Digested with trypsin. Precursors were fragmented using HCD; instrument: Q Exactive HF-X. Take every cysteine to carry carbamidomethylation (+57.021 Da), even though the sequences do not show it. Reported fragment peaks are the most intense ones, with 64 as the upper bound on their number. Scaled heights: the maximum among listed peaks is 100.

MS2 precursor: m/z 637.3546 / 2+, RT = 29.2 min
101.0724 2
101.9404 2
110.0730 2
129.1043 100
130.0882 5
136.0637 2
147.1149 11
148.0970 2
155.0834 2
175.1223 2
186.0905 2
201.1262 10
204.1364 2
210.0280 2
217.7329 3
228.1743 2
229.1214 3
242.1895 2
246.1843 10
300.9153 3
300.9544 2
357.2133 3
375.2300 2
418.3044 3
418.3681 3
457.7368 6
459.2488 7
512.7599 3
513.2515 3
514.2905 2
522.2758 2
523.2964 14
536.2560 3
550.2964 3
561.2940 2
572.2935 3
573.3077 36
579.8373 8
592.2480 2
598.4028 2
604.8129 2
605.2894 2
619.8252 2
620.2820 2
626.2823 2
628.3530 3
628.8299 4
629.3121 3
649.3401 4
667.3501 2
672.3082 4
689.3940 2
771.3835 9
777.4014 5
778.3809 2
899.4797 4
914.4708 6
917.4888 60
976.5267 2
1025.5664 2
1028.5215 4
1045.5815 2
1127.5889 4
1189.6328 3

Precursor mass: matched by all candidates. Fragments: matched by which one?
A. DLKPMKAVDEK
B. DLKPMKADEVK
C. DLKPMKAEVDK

DLKPMKADEVK (B). Count the b and y ions that match: 11 for A, 15 for B and 11 for C.

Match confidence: 99%
Fragment annotation: {"y1-H2O": 129.1043, "y8": 917.4888, "y9++": 523.2964, "y1": 147.1149, "y2": 246.1843, "a2": 201.1262, "y10++": 579.8373, "y8++": 459.2488, "y1-NH3": 130.0882, "b10": 1127.5889, "b8": 899.4797, "prec-NH3++": 628.8299, "b9": 1028.5215, "internal PMKADE": 672.3082, "prec-H2O++": 628.3530, "b2": 229.1214, "b3": 357.2133, "y5": 561.2940, "y3": 375.2300, "y9": 1045.5815, "y9-H2O++": 514.2905, "y6": 689.3940, "y2-H2O": 228.1743}